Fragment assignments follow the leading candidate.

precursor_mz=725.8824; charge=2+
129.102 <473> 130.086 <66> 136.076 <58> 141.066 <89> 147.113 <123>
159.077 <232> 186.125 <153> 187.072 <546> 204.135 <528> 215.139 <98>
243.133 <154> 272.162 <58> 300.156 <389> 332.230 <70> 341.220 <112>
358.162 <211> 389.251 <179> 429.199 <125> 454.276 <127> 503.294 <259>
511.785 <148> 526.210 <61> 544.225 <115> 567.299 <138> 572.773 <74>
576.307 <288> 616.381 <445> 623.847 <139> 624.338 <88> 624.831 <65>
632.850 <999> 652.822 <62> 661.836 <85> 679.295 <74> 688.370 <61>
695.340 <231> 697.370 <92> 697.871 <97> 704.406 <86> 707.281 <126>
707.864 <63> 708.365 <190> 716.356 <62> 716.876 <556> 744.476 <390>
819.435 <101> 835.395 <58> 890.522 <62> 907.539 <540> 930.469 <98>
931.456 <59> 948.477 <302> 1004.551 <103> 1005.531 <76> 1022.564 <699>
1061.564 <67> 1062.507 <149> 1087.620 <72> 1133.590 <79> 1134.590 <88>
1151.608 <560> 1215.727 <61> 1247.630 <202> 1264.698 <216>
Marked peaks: 129.102 -> y1-H2O; 130.086 -> y1-NH3; 136.076 -> Y immonium; 147.113 -> y1; 159.077 -> a2; 186.125 -> y2-H2O; 187.072 -> b2; 204.135 -> y2; 215.139 -> EL-CO internal; 243.133 -> EL internal; 272.162 -> a3; 300.156 -> b3; 332.230 -> y3; 358.162 -> LED internal; 389.251 -> y4; 429.199 -> b4; 454.276 -> y8++; 503.294 -> y5; 511.785 -> y9++; 526.210 -> b5-H2O; 544.225 -> b5; 567.299 -> y10-H2O++; 576.307 -> y10++; 616.381 -> y6; 623.847 -> y11-H2O++; 624.338 -> y11-NH3++; 632.850 -> y11++; 688.370 -> y12-H2O++; 697.370 -> y12++; 697.871 -> y12++ 13C; 716.876 -> p-H2O++; 744.476 -> y7; 907.539 -> y8; 948.477 -> b8; 1004.551 -> y9-H2O; 1005.531 -> y9-NH3; 1022.564 -> y9; 1062.507 -> b9; 1133.590 -> y10-H2O; 1134.590 -> y10-NH3; 1151.608 -> y10; 1247.630 -> b11; 1264.698 -> y11
Top hit: GELEDYKLNGKGK
Confidence: 0.99
Chemical formula: C63H103N17O22
Calculated mass: 1449.7464 Da
Intensity explained: 85%
Cleavages seen: 12 of 12
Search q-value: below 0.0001
Source protein: Transcriptional regulator (MMP1213, Q6LXY1)
Neutral mass: 1449.750 Da

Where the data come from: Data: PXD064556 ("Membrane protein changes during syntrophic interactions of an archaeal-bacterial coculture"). Organisms in this study: Nitratidesulfovibrio vulgaris str. Hildenborough and Methanococcus maripaludis S2. Recorded for this sample: treatment: monoculture; material: whole cells; medium: CCMA medium, anaerobic, 37 °C; time: stationary phase. Protein digestion was performed with trypsin. MS instrument: Orbitrap Exploris 480 | fragmentation: HCD.